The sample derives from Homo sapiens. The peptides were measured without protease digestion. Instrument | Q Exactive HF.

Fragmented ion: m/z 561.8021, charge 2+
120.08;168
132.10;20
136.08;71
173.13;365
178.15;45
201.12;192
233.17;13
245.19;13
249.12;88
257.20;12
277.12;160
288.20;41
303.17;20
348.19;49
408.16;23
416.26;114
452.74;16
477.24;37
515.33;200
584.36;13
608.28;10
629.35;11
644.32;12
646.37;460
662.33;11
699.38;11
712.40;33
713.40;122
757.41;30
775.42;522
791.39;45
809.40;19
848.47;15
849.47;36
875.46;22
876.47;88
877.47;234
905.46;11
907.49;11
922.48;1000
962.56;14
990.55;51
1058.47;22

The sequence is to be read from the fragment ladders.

Converting the precursor at m/z 561.8021 (2+) to neutral mass gives 1121.590 Da.

y-ion ladder, read starting at the C-terminus, from H2O plus a proton (19.018):
y1 132.10: +113.08 = L/I
y2 288.20: +156.10 = R
y3 416.26: +128.06 = Q
y4 515.33: +99.07 = V
y5 646.37: +131.04 = M
y6 775.42: +129.05 = E
y7 922.48: +147.06 = F
From the last y ion to the intact peptide (MH+): 200.12 = maybe L/I + S, or T + V; order not shown

Reading from the N-terminal end, the b series starts at a proton (1.007):
b2 201.12: +200.11 = maybe L/I + S, or T + V; order not shown
b3 348.19: +147.07 = F
b4 477.24: +129.05 = E
b5 608.28: +131.04 = M

These steps get as far as <gap 200.11>FEMVQRL, leaving the gaps open. Read L as L or I.

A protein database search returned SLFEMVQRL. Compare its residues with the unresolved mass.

SL accounts for the 200.11 gap (calc. 200.116).
The whole peptide comes to 1121.590 Da, against 1121.590 measured.

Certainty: very high
Fragment ions: 132.10 y1 | 288.20 y2 | 416.26 y3 | 515.33 y4 | 646.37 y5 | 775.42 y6 | 922.48 y7 | 201.12 b2 | 348.19 b3 | 477.24 b4 | 608.28 b5 | 629.35 y5-NH3 | 757.41 y6-H2O | 905.46 y7-NH3 | 452.74 y7-H2O²⁺ | 173.13 a2 | 249.12 int(FE-CO) | 277.12 int(FE) | 408.16 int(FEM) | 120.08 F immonium